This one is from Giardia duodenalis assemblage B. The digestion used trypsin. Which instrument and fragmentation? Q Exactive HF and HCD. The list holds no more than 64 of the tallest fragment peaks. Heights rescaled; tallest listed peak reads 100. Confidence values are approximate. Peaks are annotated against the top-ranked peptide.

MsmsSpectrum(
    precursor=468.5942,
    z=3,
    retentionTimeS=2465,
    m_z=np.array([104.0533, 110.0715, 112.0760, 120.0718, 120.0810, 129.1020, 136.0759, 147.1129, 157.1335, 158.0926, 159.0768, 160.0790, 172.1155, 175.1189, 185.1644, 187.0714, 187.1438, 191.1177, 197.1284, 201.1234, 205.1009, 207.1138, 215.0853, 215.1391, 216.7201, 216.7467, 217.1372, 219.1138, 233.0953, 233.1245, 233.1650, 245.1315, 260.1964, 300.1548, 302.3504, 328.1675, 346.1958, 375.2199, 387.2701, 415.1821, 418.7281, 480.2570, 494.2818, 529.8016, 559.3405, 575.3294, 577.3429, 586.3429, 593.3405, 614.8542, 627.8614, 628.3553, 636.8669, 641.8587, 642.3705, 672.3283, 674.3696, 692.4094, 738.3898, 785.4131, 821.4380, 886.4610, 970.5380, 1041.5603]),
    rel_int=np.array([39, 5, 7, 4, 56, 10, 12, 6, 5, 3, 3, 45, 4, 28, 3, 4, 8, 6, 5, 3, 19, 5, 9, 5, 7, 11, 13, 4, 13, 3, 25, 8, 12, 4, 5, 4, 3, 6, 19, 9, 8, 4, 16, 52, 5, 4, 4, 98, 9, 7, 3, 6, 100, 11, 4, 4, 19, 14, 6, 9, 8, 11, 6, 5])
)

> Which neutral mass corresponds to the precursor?
Computed: 1402.761 Da. Method: (m/z − 1.00728) × 3.

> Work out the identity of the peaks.
y1 +R = 175.1189, y3 +LV = 387.2701, y8++ = 494.2818, y9++ +A = 529.8016, y10++ +L = 586.3429, y11++ +T = 636.8669, b2 +MT = 233.0953, y1-NH3 = 158.0926, y8-NH3 = 970.5380, y9-NH3 = 1041.5603, y10-H2O++ = 577.3429, y11-H2O++ = 627.8614, y11-NH3++ = 628.3553, b2-H2O = 215.0853, b3-H2O = 328.1675, a2 = 205.1009, int(AS) = 159.0768, int(TL-CO) = 187.1438, int(TL-H2O) = 197.1284, int(SL) = 201.1234, int(TL) = 215.1391, immonium M = 104.0533

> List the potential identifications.
MTLASLREDLVR
Confidence: confident

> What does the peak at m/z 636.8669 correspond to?
At m/z 636.8669: y11++, corresponding to the last 11 residues (TLASLREDLVR), charge 2+.

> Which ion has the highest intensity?
Ion y11++ is the peak at m/z 636.8669: the last 11 residues (TLASLREDLVR), charge 2+.

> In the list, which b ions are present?
b2.

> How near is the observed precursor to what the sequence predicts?
From the calculated m/z, 468.5940, an error of +0.4 ppm follows.